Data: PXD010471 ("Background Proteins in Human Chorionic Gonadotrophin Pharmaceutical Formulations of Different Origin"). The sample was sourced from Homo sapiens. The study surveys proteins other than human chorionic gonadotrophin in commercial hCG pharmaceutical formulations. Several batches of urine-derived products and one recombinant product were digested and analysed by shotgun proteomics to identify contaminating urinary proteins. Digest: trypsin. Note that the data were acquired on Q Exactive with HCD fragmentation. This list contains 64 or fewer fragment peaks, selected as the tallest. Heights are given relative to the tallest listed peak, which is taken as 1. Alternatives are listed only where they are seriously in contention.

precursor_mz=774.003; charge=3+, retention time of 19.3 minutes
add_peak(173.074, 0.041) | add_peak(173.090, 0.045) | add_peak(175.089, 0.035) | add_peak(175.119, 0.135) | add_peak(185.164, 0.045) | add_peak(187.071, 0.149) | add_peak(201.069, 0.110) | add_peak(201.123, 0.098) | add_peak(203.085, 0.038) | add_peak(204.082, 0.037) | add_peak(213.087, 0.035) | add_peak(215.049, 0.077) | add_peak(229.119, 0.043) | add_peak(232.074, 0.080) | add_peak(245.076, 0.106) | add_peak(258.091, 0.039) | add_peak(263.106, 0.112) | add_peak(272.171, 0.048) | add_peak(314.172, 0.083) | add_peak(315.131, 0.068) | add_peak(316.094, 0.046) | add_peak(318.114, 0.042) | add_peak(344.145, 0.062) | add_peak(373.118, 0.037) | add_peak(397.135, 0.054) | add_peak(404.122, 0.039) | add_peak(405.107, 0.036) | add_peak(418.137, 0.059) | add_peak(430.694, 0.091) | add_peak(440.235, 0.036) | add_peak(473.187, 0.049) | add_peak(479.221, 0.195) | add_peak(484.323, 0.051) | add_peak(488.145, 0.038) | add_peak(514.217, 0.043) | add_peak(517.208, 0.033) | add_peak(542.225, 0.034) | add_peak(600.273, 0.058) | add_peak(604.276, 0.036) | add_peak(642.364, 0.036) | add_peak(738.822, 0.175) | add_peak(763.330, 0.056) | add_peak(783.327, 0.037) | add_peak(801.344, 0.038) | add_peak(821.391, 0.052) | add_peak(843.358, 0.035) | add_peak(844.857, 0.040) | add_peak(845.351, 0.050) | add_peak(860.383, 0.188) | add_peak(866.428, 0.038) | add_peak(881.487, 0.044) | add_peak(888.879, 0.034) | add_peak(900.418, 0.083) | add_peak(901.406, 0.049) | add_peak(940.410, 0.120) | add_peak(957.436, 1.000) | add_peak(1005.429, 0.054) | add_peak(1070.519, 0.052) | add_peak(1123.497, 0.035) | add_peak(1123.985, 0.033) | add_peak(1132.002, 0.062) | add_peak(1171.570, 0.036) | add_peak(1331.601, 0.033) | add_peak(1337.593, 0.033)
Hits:
1. EQC[Carbamidomethyl]VDIDEC[Carbamidomethyl]TIPPYC[Carbamidomethyl]HQR | 0.99
Monoisotopic mass: 2318.9718 Da
Share of listed intensity explained: 52%
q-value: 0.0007
Termini: one end was not made by the enzyme
Order not fixed by the main ion series: E1-C3, D5-E8, H16-Q17
Peak labels:
175.12: y1
201.12: internal DI-28
229.12: internal DI
245.08: internal DE
344.15: internal DID
405.11: internal DEC[Carbamidomethyl]
418.14: b3
430.69: y6^2
440.24: y3
473.19: internal DIDE
479.22: y7^2
517.21: b4
600.27: y4
763.33: y5
783.33: internal PPYC[Carbamidomethyl]HQ
843.36: y6-17
860.38: y6
940.41: y7-17
957.44: y7
1070.52: y8
1171.57: y9
1331.60: y10